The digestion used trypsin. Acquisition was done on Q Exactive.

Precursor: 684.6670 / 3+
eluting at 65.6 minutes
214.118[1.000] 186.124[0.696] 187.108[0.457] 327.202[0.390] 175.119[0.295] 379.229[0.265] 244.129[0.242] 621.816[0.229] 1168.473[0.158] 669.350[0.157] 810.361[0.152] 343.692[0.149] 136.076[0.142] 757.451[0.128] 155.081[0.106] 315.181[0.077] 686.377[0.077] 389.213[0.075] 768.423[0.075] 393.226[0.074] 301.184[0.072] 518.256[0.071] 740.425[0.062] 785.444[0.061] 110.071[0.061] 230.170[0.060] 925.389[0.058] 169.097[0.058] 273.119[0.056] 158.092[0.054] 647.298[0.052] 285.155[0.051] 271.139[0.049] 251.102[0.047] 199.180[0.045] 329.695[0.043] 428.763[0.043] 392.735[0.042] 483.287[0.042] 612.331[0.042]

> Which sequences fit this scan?
1. (tmt)-RNEGVVGGEDYEEVDR: confident

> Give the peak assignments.
ion	m/z
imm(Y)	136.076
y1-NH3	158.092
y1	175.119
int. VGG	214.118
tag ion	230.170
y2-NH3	273.119
b3^2	315.181
b4^2	343.692
y3	389.213
b5^2	393.226
b2-NH3	483.287
y4	518.256
b3-NH3	612.331
b10^2	621.816
y5	647.298
b4-NH3	669.350
b4	686.377
a5	757.451
b5-NH3	768.423
b5	785.444
y6	810.361
y7	925.389
y10	1168.473

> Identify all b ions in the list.
b3, b4, b5 and b10.

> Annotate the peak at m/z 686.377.
You are looking at b4 at m/z 686.377, which corresponds to the first 4 residues (RNEG), charge 1+.

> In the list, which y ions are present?
y1, y3, y4, y5, y6, y7 and y10.